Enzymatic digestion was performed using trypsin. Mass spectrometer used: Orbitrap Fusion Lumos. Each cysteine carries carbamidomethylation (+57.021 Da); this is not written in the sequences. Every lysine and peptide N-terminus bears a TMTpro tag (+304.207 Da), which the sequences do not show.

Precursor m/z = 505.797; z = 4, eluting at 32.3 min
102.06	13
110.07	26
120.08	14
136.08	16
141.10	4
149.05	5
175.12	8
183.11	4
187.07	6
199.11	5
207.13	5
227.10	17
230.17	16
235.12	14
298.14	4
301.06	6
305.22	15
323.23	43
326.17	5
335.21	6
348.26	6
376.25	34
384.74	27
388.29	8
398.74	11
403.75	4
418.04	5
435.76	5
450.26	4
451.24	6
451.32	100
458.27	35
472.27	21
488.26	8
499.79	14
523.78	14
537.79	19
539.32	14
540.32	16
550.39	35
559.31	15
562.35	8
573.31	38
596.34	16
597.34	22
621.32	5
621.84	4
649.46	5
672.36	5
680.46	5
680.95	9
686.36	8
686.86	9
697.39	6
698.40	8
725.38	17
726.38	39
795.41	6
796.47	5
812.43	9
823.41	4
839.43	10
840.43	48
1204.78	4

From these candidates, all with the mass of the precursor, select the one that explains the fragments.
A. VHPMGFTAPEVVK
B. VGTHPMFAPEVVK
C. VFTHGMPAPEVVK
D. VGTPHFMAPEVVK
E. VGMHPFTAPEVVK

VGTPHFMAPEVVK, labeled D.

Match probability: 99%
Matched peaks: {"102.06": "Imm-E", "110.07": "Imm-H", "120.08": "Imm-F", "298.14": "internal APE", "305.22": "whole tag", "326.17": "internal PEV", "398.74": "b(5)^2+", "451.32": "y(1)", "472.27": "b(6)^2+", "537.79": "b(7)^2+", "539.32": "y(7)^2+", "550.39": "y(2)", "562.35": "b(3)", "573.31": "b(8)^2+", "621.84": "b(9)^2+", "649.46": "y(3)", "686.36": "b(10)^2+", "686.86": "b(10)^2+ isotope", "796.47": "b(5)"}